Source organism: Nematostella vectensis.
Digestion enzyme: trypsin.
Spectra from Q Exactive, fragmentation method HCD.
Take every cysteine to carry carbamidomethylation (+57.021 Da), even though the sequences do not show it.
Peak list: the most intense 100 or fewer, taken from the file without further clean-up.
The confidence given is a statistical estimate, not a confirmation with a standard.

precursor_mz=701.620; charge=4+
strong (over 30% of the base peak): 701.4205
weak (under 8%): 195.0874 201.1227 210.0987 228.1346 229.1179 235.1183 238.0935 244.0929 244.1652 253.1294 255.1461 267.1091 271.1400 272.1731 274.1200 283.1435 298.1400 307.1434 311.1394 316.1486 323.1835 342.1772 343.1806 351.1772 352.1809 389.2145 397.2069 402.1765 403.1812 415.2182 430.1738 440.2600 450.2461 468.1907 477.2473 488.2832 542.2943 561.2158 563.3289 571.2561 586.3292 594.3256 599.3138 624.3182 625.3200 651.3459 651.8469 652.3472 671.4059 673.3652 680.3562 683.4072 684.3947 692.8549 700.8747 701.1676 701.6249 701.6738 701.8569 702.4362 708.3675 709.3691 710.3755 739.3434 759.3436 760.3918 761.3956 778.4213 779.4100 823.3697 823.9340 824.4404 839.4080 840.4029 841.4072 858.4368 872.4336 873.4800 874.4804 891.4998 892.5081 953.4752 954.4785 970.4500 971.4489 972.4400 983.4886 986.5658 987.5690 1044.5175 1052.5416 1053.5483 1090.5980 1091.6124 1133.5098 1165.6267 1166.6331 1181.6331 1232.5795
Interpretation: HETLLYTWLAEHKPLVLCGPPGSGK [probable]
Calculated monoisotopic mass: 2802.4527 Da
Explained intensity: 5%
Cleavages seen: 10 of 24
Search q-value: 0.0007
From protein: Dynein heavy chain, cytoplasmic (NEMVEDRAFT_v1g241316, A7RXA1)
Position in protein: 2577-2601
Protein's organism: Nematostella vectensis
Measured neutral mass: 2802.451 Da
Residues the ladder does not order: H1-E2, T3-L5, Y6-T7, A10-K13, P14-V16, P20-K25
Labelled peaks: y6 542.2943; y7 599.3138; y8 759.3436; y9 872.4336; y12 1181.6331; y16^2 823.9340; b2 267.1091; b5 594.3256; b7 858.4368; b8 1044.5175; y10-18 953.4752; y10-18^2 477.2473; y15-18^2 779.4100; precursor^4 701.6249; y16^2 iso1 824.4404; y10-18 iso1 954.4785